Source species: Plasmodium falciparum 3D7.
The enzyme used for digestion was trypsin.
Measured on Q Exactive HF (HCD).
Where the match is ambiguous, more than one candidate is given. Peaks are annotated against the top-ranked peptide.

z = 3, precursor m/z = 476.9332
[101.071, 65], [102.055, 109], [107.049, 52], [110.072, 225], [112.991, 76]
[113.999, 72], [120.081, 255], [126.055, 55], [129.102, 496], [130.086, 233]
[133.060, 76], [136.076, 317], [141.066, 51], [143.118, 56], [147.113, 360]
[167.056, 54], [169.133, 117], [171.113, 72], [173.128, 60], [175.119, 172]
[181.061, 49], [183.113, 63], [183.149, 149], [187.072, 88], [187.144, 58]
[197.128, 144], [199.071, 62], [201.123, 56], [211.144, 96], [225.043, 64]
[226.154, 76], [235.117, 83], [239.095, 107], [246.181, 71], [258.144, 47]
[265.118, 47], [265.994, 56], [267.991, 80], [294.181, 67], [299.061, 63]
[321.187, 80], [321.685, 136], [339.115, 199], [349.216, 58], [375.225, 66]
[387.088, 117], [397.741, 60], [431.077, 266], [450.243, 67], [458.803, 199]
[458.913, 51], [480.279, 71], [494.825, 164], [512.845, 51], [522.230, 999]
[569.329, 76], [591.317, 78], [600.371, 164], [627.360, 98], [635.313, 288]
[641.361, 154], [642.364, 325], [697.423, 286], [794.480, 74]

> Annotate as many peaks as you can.
y1-H2O (129.102) | y1-NH3 (130.086) | imm. Y (136.076) | y1 (147.113) | y6++ (349.216) | y3 (375.225) | y7++ (397.741) | b4 (522.230) | y5 (600.371) | b5 (635.313) | y6 (697.423) | y7 (794.480)

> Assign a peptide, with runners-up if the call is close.
#1 RSYDIPPPKLDK | 99%